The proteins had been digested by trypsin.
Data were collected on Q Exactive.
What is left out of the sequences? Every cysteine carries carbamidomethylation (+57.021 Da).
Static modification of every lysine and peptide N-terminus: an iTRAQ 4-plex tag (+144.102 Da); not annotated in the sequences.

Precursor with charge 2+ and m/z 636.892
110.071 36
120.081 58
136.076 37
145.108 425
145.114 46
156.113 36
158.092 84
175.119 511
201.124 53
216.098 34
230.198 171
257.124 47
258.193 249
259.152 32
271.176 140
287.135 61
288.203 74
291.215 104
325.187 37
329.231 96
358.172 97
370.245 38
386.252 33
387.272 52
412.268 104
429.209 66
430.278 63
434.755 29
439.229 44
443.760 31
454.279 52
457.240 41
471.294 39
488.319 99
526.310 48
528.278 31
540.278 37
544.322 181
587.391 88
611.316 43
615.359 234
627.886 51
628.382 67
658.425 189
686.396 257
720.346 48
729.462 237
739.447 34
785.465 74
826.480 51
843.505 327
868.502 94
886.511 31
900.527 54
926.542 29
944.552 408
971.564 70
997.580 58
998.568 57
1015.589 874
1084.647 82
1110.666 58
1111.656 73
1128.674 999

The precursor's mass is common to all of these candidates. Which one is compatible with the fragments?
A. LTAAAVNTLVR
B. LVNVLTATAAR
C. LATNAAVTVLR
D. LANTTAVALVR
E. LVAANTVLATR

(C)
How many b and y ions does each candidate match? 9 for A, 3 for B, 18 for C, 9 for D and 3 for E.

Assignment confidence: 99%
Peaks accounted for:
1015.589 y10
175.119 y1
145.108 tag ion
944.552 y9
843.505 y8
686.396 b6
258.193 b1
729.462 y7
615.359 b5
658.425 y6
544.322 b4
230.198 a1
271.176 y2-NH3
412.268 b3-H2O
488.319 y4
358.172 internal-ATNA
329.231 b2
868.502 b8-H2O
587.391 y5
158.092 y1-NH3
288.203 y2
785.465 b7
628.382 prec-NH3^2+
430.278 b3
287.135 internal-ATN
997.580 y10-H2O
998.568 y10-NH3
201.124 internal-VT
387.272 y3
826.480 y8-NH3
627.886 prec-H2O^2+
526.310 b4-H2O
257.124 internal-NAA
471.294 y4-NH3
370.245 y3-NH3
216.098 internal-TN
886.511 b8
926.542 y9-H2O